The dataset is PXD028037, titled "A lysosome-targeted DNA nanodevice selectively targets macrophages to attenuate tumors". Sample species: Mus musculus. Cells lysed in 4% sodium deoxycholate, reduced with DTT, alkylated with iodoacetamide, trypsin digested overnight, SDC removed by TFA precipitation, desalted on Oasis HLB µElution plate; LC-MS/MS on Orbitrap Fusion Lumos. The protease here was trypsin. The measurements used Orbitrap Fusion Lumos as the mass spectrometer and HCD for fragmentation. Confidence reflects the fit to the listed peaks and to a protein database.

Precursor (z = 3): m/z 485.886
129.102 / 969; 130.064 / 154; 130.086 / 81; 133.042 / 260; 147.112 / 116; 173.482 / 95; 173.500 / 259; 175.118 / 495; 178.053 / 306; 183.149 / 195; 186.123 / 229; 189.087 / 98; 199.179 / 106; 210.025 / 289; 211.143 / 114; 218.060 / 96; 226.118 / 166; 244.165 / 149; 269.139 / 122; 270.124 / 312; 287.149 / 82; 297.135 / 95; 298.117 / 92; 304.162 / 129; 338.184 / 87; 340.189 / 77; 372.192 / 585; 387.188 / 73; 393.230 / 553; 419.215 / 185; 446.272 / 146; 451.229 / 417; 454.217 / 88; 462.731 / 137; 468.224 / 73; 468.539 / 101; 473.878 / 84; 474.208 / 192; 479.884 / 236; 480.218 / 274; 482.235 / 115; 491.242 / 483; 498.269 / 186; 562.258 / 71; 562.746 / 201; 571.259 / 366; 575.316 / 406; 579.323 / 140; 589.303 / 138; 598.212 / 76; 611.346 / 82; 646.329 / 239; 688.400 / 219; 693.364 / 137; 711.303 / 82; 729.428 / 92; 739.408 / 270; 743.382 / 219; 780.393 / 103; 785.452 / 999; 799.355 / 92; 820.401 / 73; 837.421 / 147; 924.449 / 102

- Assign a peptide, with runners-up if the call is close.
  QWC(+57.02)GSGSNKFER
Posterior probability: 99%
Competing matches: nothing close

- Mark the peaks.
  133.042: imm(C(cam)), 175.118: y1, 226.118: y3++, 287.149: a2, 297.135: b2-H2O, 298.117: b2-NH3, 304.162: y2, 338.184: y5-H2O++, 419.215: y7++, 451.229: y3, 454.217: y8-NH3++, 462.731: y8++, 479.884: p-H2O+++, 480.218: p-NH3+++, 482.235: y9-H2O++, 491.242: y9++, 562.258: y10-H2O++, 562.746: y10-NH3++, 571.259: y10++, 579.323: y4, 693.364: y5, 780.393: y6, 820.401: y7-NH3, 837.421: y7, 924.449: y8

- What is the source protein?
  Gelsolin (Gsn, P13020), residues 224 to 235.

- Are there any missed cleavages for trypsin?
  Yes, 1; the enzyme did not cut after K9.

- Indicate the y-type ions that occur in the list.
  y1, y2, y3, y4, y5, y6, y7, y8, y9 and y10.

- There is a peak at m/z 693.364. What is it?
  You are looking at y5 at m/z 693.364, which corresponds to the last 5 residues (NKFER), charge 1+.